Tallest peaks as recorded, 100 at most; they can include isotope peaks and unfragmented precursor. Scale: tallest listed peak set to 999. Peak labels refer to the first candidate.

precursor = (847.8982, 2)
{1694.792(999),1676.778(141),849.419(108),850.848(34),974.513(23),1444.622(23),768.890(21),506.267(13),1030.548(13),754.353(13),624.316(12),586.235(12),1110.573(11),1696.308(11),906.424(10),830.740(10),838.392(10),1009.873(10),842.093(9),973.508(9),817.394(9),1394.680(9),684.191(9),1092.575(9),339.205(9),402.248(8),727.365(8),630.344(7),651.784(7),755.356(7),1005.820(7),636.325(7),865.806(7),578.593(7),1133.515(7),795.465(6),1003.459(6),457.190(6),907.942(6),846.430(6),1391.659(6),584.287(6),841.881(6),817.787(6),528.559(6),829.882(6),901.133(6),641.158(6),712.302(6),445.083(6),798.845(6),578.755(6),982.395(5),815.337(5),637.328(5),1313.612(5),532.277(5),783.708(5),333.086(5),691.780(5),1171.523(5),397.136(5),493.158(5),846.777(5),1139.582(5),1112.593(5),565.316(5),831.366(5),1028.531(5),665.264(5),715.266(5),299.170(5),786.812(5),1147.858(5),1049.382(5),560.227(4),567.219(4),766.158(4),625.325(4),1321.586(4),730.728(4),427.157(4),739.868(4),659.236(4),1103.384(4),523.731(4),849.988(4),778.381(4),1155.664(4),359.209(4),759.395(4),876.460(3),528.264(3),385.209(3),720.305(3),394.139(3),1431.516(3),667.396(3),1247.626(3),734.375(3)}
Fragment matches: y_3 at 359.209, y_4 at 506.267, y_8 at 876.460, y_9 at 973.508, y_10 at 1110.573, y_11 at 1247.626, y_11^2+ at 624.316, y_10-H2O at 1092.575, b_5-H2O at 567.219, b_11-H2O at 1171.523, precursor at 1694.792
Suggested sequence: [Carbamidomethyl]-ESSSHHPGIAEFPSR, probability 0.20; E[Carbamidomethyl]SSSHHPGIAEFPSR, probability 0.10
The fragments leave the site open.

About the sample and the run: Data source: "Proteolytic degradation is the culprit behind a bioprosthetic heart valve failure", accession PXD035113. The sample analysed here came from Homo sapiens. Digestion protease: trypsin. Data were collected on maXis.